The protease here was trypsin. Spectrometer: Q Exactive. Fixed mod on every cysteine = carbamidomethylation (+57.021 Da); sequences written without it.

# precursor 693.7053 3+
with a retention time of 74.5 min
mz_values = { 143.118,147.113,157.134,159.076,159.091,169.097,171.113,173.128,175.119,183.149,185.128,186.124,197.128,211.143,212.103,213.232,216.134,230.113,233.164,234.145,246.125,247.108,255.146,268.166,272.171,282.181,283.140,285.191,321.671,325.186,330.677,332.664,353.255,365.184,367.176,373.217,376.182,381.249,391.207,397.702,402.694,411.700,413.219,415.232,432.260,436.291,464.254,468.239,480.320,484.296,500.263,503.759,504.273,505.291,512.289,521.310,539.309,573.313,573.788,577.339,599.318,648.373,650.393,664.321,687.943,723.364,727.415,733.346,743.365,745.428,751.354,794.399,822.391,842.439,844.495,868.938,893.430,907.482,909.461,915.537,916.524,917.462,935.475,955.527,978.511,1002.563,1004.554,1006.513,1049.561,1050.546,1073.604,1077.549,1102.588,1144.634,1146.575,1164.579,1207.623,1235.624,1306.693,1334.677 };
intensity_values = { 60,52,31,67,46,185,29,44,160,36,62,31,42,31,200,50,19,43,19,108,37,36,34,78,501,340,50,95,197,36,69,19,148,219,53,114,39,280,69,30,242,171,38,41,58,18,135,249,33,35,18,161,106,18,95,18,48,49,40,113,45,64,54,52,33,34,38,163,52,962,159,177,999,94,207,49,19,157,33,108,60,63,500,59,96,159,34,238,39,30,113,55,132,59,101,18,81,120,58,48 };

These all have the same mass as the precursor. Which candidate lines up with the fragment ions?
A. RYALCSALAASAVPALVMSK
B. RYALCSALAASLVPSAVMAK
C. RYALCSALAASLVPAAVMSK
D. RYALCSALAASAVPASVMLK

A.

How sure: confident
Peak identities: {"internal AV-CO": 143.118, "y1": 147.113, "internal AL-CO": 157.134, "internal SA": 159.076, "internal PA": 169.097, "internal AV": 171.113, "internal AL": 185.128, "internal VP": 197.128, "internal AAS-H2O": 212.103, "y2-H2O": 216.134, "internal AAS": 230.113, "y2": 234.145, "internal AVP": 268.166, "internal PAL": 282.181, "b5²⁺": 332.664, "y3": 365.184, "b6-H2O²⁺": 367.176, "y7²⁺": 373.217, "b6²⁺": 376.182, "internal VPAL": 381.249, "b3": 391.207, "b7-H2O²⁺": 402.694, "b7²⁺": 411.700, "y4": 464.254, "b8²⁺": 468.239, "b9²⁺": 503.759, "internal PALVM": 512.289, "b11-H2O²⁺": 573.788, "y5": 577.339, "internal PALVMS": 599.318, "y6": 648.373, "b5": 664.321, "a6": 723.364, "y7-H2O": 727.415, "b6-H2O": 733.346, "y7": 745.428, "b6": 751.354, "a7": 794.399, "b7": 822.391, "y8": 844.495, "a8": 907.482, "y9": 915.537, "b8-H2O": 917.462, "b8": 935.475, "a9": 978.511, "y10": 1002.563, "b9": 1006.513, "a10": 1049.561, "y11": 1073.604, "b10": 1077.549, "y12": 1144.634, "b11-H2O": 1146.575, "b11": 1164.579, "a12": 1207.623, "b12": 1235.624, "a13": 1306.693, "b13": 1334.677}